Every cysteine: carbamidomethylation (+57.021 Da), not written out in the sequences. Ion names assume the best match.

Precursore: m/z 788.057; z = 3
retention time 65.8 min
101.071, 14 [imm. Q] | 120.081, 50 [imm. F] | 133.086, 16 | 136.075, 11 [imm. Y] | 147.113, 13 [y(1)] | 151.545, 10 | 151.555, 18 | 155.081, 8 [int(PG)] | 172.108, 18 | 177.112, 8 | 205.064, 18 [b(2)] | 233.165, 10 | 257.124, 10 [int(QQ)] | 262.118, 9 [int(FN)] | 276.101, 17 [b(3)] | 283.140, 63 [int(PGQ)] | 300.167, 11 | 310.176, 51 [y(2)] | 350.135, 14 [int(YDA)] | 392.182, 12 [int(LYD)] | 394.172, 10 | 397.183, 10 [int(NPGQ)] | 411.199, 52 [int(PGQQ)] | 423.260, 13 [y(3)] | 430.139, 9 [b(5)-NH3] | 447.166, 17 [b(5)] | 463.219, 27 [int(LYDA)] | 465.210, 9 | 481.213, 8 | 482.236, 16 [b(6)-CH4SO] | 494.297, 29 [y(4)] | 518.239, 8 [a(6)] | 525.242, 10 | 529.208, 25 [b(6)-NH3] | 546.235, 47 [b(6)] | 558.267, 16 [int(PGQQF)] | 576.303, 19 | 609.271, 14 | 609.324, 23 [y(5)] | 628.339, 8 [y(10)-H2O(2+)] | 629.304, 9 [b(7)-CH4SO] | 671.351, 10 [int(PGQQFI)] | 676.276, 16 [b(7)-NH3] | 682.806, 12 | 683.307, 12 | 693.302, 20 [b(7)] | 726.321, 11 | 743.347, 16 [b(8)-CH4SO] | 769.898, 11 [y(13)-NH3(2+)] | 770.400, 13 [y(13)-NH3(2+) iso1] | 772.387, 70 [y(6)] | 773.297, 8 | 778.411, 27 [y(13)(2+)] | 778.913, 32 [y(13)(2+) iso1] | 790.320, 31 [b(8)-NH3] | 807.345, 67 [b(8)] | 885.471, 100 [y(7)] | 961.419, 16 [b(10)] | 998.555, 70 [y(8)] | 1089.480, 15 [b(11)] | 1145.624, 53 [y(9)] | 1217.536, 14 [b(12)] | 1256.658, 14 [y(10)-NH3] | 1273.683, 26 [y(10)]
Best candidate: M[Oxidation]GAGNVFNPGQQFILYDAIYK
Confidence in the match: 99%
Could also be: n/a
Modifications: oxidation on M1
Calculated mass: 2361.1464 Da
Backbone bonds with an ion: 17 of 20
Order not fixed by the main ion series: M1-G2, G4-N5, P9-G10

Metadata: Proteolysis: trypsin. Data were collected with HCD fragmentation on Orbitrap Fusion.